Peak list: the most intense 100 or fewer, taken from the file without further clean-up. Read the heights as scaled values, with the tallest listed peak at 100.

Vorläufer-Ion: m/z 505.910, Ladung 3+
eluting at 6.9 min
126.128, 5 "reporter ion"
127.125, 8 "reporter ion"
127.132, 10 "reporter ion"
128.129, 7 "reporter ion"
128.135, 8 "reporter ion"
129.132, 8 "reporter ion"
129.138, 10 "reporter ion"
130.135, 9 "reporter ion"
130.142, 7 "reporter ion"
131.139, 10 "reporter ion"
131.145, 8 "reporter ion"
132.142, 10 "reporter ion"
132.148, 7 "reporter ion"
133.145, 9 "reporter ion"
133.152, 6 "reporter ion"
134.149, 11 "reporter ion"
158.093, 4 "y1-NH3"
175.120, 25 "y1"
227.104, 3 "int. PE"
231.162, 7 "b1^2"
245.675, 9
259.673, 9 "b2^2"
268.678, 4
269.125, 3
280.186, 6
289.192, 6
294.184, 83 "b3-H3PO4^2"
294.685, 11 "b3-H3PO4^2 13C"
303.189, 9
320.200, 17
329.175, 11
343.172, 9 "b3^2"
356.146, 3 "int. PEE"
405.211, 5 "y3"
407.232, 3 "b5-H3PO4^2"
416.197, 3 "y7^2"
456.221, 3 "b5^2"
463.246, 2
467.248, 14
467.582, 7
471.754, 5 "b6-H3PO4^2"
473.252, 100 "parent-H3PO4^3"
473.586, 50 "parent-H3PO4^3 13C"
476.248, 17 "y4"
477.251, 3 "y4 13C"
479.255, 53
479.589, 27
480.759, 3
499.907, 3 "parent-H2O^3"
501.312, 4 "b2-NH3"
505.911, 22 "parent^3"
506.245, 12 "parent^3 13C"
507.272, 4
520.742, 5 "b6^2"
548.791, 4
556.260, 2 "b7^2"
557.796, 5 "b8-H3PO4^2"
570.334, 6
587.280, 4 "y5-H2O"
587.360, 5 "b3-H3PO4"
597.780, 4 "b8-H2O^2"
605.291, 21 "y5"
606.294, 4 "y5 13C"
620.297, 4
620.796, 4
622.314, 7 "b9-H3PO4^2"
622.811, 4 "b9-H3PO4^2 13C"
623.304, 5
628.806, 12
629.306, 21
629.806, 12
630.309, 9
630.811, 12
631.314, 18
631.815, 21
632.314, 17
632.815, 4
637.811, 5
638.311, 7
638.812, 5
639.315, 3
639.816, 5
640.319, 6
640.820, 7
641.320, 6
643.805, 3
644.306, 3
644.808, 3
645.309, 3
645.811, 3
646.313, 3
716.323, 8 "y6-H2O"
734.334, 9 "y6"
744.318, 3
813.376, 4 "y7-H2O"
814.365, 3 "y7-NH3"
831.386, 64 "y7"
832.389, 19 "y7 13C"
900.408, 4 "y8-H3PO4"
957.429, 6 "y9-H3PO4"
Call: [+304.2071]-RGS[+79.9663]PEEATER
Certainty: confident, 99%
Modified residues: a TMTpro tag on the N-terminus and phosphorylation on S3 | Elemental formula: C52[13C]7H100N17[15N]2O25P | Share of listed intensity explained: 64% | Bond coverage: 8 of 9 | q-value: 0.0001 | Precursor neutral mass: 1514.708 Da

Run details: Sample source (organism): Mus musculus. Sample details: strain: C57BL/6J; material: substantia nigra; extract: phosphopeptide enrichment (Fe-NTA); method: TMTpro multiplex, Orbitrap LC-MS/MS; mixed conditions: alpha-synuclein monomer or preformed fibril injection, normoxia (21% oxygen) or hypoxia (11% oxygen). For digestion, trypsin was used. Method used for fragmentation: HCD.